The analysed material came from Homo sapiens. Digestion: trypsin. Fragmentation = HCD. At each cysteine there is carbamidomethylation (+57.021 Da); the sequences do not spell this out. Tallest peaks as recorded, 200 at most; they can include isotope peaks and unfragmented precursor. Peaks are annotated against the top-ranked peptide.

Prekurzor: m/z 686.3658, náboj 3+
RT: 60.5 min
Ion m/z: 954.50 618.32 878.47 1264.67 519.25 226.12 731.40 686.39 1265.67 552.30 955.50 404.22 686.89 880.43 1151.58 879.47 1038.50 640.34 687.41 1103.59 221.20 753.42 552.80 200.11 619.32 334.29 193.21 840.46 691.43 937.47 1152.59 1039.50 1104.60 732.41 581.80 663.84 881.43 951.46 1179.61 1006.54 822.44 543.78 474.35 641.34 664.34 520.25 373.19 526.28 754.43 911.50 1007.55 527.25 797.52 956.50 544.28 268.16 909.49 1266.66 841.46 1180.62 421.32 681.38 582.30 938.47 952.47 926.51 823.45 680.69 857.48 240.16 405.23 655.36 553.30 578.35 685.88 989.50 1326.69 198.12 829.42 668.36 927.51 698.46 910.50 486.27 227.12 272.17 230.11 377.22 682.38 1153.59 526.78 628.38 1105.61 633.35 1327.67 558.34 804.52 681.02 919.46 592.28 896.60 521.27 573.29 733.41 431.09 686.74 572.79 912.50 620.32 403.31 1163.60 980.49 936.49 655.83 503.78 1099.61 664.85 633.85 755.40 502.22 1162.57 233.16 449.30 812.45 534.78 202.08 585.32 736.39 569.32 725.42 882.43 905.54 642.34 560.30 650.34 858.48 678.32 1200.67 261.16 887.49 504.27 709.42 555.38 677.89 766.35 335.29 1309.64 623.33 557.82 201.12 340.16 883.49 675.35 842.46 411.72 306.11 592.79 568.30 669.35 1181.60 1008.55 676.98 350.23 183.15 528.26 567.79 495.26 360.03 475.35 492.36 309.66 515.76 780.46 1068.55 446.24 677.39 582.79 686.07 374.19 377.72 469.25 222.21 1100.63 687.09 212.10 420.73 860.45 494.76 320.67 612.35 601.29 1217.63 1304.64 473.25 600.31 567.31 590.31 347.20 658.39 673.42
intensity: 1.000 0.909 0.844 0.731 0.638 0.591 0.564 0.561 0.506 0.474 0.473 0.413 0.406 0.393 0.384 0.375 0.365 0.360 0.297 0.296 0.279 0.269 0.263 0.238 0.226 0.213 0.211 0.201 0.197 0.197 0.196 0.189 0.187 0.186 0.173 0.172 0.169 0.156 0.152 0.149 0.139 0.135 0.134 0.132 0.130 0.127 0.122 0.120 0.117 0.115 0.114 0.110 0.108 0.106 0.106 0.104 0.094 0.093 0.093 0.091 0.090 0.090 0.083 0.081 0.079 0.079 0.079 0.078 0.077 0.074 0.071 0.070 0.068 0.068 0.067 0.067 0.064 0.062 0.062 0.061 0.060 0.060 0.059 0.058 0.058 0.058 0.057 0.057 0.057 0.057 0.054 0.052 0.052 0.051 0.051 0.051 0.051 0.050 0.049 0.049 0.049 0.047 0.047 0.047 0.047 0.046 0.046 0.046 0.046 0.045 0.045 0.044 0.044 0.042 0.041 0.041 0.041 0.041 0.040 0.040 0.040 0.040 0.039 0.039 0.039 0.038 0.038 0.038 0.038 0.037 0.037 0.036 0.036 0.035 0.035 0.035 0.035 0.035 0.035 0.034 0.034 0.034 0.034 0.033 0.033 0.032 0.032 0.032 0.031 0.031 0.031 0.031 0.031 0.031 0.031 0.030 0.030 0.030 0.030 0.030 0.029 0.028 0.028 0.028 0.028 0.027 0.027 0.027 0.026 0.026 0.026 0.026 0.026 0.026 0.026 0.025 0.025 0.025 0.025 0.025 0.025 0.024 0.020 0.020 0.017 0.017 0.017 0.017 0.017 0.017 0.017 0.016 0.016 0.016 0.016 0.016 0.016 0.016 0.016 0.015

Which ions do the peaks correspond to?
internal-PQ-CO 198.12 | b1 200.11 | b1 13C 201.12 | internal-SN 202.08 | internal-NP 212.10 | internal-PQ 226.12 | internal-PQ 13C 227.12 | internal-GAT 230.11 | internal-FI-CO 233.16 | internal-FI 261.16 | y6^2+ 309.66 | b5^2+ 320.67 | internal-NPQ 340.16 | y3 347.20 | internal-PQF 373.19 | internal-PQF 13C 374.19 | b6^2+ 377.22 | b6^2+ 13C 377.72 | y4 404.22 | y4 13C 405.23 | b7-H2O^2+ 411.72 | b7^2+ 420.73 | internal-PQFI 486.27 | y9-H2O^2+ 494.76 | y9-NH3^2+ 495.26 | y5-NH3 502.22 | y5 519.25 | y5 13C 520.25 | b9^2+ 526.28 | b9^2+ 13C 526.78 | b4 527.25 | b4 13C 528.26 | y10-NH3^2+ 543.78 | y10-NH3^2+ 13C 544.28 | y10^2+ 552.30 | y10^2+ 13C 552.80 | y10^2+ 13C2 553.30 | b10-NH3^2+ 581.80 | b10-NH3^2+ 13C 582.30 | b10-NH3^2+ 13C2 582.79 | b10^2+ 590.31 | y6-H2O 600.31 | y6-NH3 601.29 | a5 612.35 | y6 618.32 | y6 13C 619.32 | y6 13C2 620.32 | b5 640.34 | b5 13C 641.34 | b5 13C2 642.34 | b11^2+ 663.84 | b11^2+ 13C 664.34 | b11^2+ 13C2 664.85 | precursor-NH3^3+ 680.69 | precursor-NH3^3+ 13C 681.02 | y7 731.40 | y7 13C 732.41 | y7 13C2 733.41 | b6 753.42 | b6 13C 754.43 | b7-H2O 822.44 | b7-H2O 13C 823.45 | b7 840.46 | b7 13C 841.46 | b7 13C2 842.46 | y8-H2O 860.45 | y8 878.47 | y8 13C 879.47 | a8 926.51 | a8 13C 927.51 | b8-H2O 936.49 | b8-NH3 937.47 | b8-NH3 13C 938.47 | b8 954.50 | b8 13C 955.50 | b8 13C2 956.50 | y9-NH3 989.50 | y10 1103.59 | y10 13C 1104.60 | y10 13C2 1105.61 | b10-NH3 1162.57 | b10 1179.61 | b10 13C 1180.62 | y11 1217.63 | b11-NH3 1309.64 | b11 1326.69

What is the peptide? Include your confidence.
#1 (carb)-RPTELLSNPQFIVDGATR (prob. 0.99)